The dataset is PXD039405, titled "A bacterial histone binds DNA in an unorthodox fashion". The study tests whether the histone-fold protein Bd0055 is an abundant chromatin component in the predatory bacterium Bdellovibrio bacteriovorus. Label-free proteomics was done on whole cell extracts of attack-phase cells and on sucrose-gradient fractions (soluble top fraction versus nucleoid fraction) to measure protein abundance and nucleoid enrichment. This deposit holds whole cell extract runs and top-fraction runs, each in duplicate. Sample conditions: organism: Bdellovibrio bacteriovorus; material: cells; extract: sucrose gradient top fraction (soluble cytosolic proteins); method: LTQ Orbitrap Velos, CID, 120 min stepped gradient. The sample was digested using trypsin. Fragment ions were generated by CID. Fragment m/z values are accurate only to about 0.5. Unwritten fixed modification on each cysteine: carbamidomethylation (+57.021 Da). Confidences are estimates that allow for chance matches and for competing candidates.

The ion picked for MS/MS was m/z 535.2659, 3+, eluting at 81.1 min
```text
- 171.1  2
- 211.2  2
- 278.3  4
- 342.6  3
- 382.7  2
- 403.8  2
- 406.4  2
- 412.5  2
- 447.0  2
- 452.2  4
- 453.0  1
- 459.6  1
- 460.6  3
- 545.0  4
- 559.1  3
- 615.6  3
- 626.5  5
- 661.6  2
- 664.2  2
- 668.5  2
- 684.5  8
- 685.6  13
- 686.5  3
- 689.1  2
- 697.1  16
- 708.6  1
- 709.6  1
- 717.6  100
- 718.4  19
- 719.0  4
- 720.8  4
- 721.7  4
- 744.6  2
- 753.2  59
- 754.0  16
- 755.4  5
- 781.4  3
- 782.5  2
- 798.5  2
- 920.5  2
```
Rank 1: VAGM(+15.99)HFM(+15.99)NPVPLMK 99%
Mass error: +2.4 ppm
Precursor neutral mass: 1602.776 Da
Stretches of unproven order: H5-M7, P9-V10, P11-L12, M13-K14
Annotation: 717.6 is y12^2+, 753.2 is y13^2+, 684.5 is y6, 278.3 is y2, 615.6 is y10^2+, 460.6 is b8^2+, 559.1 is b10^2+, 798.5 is y7, 920.5 is b8, 689.1 is y11^2+